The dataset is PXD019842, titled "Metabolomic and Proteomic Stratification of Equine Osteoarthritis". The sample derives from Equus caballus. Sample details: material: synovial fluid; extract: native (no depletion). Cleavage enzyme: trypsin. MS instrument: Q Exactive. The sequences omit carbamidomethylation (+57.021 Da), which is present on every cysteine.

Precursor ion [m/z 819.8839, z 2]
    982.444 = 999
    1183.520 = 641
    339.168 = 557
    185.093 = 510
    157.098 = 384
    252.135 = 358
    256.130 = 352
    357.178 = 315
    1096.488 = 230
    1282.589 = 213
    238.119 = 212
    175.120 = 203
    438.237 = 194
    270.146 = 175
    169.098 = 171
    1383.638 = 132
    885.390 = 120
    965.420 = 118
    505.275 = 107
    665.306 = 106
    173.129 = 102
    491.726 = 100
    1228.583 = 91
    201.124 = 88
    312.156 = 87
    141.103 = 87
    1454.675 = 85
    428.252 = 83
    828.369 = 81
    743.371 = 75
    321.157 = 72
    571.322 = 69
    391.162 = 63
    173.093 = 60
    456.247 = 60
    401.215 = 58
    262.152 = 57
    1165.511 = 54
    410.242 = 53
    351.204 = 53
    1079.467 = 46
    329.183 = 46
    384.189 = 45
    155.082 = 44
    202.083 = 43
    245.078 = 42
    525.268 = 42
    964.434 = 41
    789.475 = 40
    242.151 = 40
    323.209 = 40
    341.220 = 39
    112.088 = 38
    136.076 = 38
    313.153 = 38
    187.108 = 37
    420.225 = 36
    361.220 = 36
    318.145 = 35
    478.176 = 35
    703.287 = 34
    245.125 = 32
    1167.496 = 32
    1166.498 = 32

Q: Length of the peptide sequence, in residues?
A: A total of 16 residues.

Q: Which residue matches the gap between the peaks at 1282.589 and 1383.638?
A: A gap of 101.049 fits threonine (T), residue mass 101.048.

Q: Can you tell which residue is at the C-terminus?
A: Arginine, R.

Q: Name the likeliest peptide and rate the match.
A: SPATVSNPGYCGSVSR - 99%

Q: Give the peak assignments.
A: y9 at 982.444 | y11 at 1183.520 | b4-H2O at 339.168 | b2 at 185.093 | a2 at 157.098 | internal PAT-H2O at 252.135 | b3 at 256.130 | b4 at 357.178 | y10 at 1096.488 | y12 at 1282.589 | b3-H2O at 238.119 | y1 at 175.120 | b5-H2O at 438.237 | internal PAT at 270.146 | internal PA at 169.098 | y13 at 1383.638 | y8 at 885.390 | y9-NH3 at 965.420 | y5 at 505.275 | y6 at 665.306 | internal TV-CO at 173.129 | y9 2+ at 491.726 | internal TV at 201.124 | internal PA-CO at 141.103 | y14 at 1454.675 | a5 at 428.252 | y7 at 828.369 | internal AT at 173.093 | b5 at 456.247 | y2 at 262.152 | y11-H2O at 1165.511 | y10-NH3 at 1079.467 | a4 at 329.183 | internal PG at 155.082 | internal SN at 202.083 | b6-H2O at 525.268 | y9-H2O at 964.434 | imm(R-NH3) at 112.088 | imm(Y) at 136.076 | internal VS at 187.108 | y3 at 361.220 | internal PGY at 318.145 | internal PGYC at 478.176 | y2-NH3 at 245.125 | y11-NH3 iso1 at 1167.496 | y11-NH3 at 1166.498

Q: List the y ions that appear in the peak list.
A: y1, y2, y3, y5, y6, y7, y8, y9, y10, y11, y12, y13 and y14.

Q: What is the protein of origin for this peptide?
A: Uncharacterized protein (LOC100068317, A0A3Q2KXN9), residues 136 to 151.

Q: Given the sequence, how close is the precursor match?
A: The mass error is +4.0 ppm, as the calculated m/z is 819.8807.

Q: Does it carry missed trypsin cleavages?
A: Count: 0.